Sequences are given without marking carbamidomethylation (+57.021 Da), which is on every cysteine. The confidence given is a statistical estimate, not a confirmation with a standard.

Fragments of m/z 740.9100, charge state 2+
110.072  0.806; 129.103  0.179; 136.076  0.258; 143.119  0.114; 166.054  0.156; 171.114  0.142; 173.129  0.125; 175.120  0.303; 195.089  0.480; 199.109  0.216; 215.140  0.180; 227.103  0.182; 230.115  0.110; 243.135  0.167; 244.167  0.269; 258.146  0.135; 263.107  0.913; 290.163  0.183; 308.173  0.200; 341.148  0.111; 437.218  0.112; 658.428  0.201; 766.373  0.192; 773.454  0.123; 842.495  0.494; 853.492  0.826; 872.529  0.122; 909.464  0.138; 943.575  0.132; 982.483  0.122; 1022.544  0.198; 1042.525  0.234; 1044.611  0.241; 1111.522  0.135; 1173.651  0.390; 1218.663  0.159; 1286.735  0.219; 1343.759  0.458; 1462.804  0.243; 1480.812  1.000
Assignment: HGIETAVDVTLLGR
Confidence: 99%
Mods: none; Chemical formula: C64H109N19O21; Calculated monoisotopic mass: 1479.8045 Da; Share of listed intensity explained: 44%; Neutral mass: 1479.805 Da; Order not shown by the fragments: T5-A6, V9-G13
Marked peaks:
110.072  0.806 "Imm-H"; 129.103  0.179 "?"; 136.076  0.258 "?"; 143.119  0.114 "?"; 166.054  0.156 "?"; 171.114  0.142 "?"; 173.129  0.125 "?"; 175.120  0.303 "y1"; 195.089  0.480 "b2"; 199.109  0.216 "?"; 215.140  0.180 "?"; 227.103  0.182 "?"; 230.115  0.110 "?"; 243.135  0.167 "?"; 244.167  0.269 "?"; 258.146  0.135 "?"; 263.107  0.913 "?"; 290.163  0.183 "b3-H2O"; 308.173  0.200 "b3"; 341.148  0.111 "?"; 437.218  0.112 "b4"; 658.428  0.201 "y6"; 766.373  0.192 "?"; 773.454  0.123 "y7"; 842.495  0.494 "?"; 853.492  0.826 "?"; 872.529  0.122 "y8"; 909.464  0.138 "?"; 943.575  0.132 "?"; 982.483  0.122 "?"; 1022.544  0.198 "?"; 1042.525  0.234 "?"; 1044.611  0.241 "y10"; 1111.522  0.135 "?"; 1173.651  0.390 "y11"; 1218.663  0.159 "?"; 1286.735  0.219 "y12"; 1343.759  0.458 "y13"; 1462.804  0.243 "?"; 1480.812  1.000 "p"

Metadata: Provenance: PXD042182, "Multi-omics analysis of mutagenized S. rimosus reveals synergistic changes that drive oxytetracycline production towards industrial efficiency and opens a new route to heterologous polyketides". The analysed material came from Streptomyces rimosus subsp. rimosus. Conditions of this sample: material: cells. Enzyme: trypsin. MS instrument: Q Exactive HF. Where isotope peaks gave a fragment's charge, it was converted to its singly charged m/z.